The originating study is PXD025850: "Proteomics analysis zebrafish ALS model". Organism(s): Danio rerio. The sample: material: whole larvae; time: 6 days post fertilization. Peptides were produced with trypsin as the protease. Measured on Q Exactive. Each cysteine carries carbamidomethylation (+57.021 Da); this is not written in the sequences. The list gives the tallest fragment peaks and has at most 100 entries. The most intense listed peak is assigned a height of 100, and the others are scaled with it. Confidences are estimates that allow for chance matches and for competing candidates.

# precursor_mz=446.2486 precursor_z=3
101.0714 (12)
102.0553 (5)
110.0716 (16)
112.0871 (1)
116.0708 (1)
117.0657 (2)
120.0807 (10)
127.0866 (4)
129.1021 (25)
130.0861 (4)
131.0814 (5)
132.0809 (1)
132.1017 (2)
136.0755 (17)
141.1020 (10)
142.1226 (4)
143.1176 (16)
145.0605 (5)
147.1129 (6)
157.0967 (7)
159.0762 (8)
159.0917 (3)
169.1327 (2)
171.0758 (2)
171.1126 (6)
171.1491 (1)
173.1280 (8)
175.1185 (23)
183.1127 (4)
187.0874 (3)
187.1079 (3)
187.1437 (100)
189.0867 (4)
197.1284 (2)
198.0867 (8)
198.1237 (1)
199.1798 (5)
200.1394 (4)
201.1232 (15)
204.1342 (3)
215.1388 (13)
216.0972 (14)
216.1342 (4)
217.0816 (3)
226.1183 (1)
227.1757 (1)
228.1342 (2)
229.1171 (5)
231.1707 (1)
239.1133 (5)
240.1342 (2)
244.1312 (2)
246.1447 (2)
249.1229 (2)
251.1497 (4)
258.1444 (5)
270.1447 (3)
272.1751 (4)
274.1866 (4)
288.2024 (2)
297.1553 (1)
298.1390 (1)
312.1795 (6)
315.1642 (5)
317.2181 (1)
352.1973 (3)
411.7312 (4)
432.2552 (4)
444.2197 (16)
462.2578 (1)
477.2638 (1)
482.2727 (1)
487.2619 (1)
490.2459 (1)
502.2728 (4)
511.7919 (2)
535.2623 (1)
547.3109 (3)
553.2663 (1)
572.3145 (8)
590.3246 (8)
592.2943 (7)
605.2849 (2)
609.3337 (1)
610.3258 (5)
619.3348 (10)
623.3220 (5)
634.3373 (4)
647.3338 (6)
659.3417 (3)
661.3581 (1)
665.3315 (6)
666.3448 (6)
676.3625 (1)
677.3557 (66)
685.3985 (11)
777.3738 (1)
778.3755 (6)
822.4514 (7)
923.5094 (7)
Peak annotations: y1 = 175.1185 | y4 = 444.2197 | y5 = 572.3145 | y6 = 685.3985 | y7 = 822.4514 | y7 2+ = 411.7312 | y8 = 923.5094 | y8 2+ = 462.2578 | y9 2+ = 511.7919 | y10 2+ = 547.3109 | y12 2+ = 619.3348 | b2 = 157.0967 | b3 = 244.1312 | b4 = 315.1642 | y12-H2O 2+ = 610.3258 | b3-H2O = 226.1183 | b4-H2O = 297.1553 | b7-H2O = 634.3373 | a2 = 129.1021 | a3 = 216.1342 | GSA-H2O internal = 198.0867 | GSA internal = 216.0972 | SAV-H2O internal = 240.1342 | SAV internal = 258.1444 | THL internal = 352.1973 | immonium H = 110.0716 | immonium R-NH3 = 112.0871
Leading candidate: VGSAVTHLKPGDR
Match confidence: very strong
Mods: none; Calculated monoisotopic mass: 1335.7259 Da; Matched intensity: 29%; Backbone bonds with an ion: 10 of 12; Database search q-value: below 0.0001; Source protein: Sorbitol dehydrogenase (sord, F1Q713); Location: 75-87; Taxon: Danio rerio; Measured neutral mass: 1335.724 Da; Stretches of unproven order: P10-D12